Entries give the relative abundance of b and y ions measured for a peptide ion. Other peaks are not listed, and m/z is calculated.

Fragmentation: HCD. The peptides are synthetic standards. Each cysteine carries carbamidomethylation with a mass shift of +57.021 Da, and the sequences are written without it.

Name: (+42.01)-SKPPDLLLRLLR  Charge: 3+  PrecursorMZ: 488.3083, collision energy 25
258.145 2 b2
355.198 1 b3
448.824 9 y7²⁺
506.337 2 y8²⁺
554.864 10 y9²⁺
567.277 2 b5
603.390 100 y10²⁺

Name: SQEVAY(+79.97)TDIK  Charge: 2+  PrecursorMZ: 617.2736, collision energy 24
147.113 4 y1
216.098 92 b2
260.197 15 y2
345.140 59 b3
375.224 2 y3
395.673 4 y6²⁺
444.209 20 b4
445.207 3 y7²⁺
476.271 9 y4
509.728 2 y8²⁺
515.246 6 b5
573.758 4 y9²⁺
719.301 28 y5
758.276 2 b6
790.338 98 y6
889.407 79 y7
974.350 4 b8
1018.449 100 y8
1087.434 2 b9

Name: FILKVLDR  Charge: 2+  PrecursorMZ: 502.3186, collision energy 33
175.119 29 y1
261.160 49 b2
290.146 4 y2
315.700 12 y5²⁺
372.242 29 y6²⁺
374.244 4 b3
403.230 20 y3
428.784 13 y7²⁺
601.407 4 b5
630.393 60 y5
743.477 100 y6
829.518 1 b7
856.561 4 y7

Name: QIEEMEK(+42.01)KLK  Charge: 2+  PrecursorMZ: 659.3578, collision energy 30
147.113 39 y1
242.150 24 b2
260.197 32 y2
371.193 8 b3
388.292 24 y3
409.744 7 y6²⁺
474.265 14 y7²⁺
500.235 5 b4
538.786 25 y8²⁺
558.397 32 y4
586.305 5 b9²⁺
595.328 19 y9²⁺
687.440 39 y5
760.318 2 b6
818.480 43 y6
947.523 42 y7
1076.566 100 y8
1171.603 6 b9
1189.650 8 y9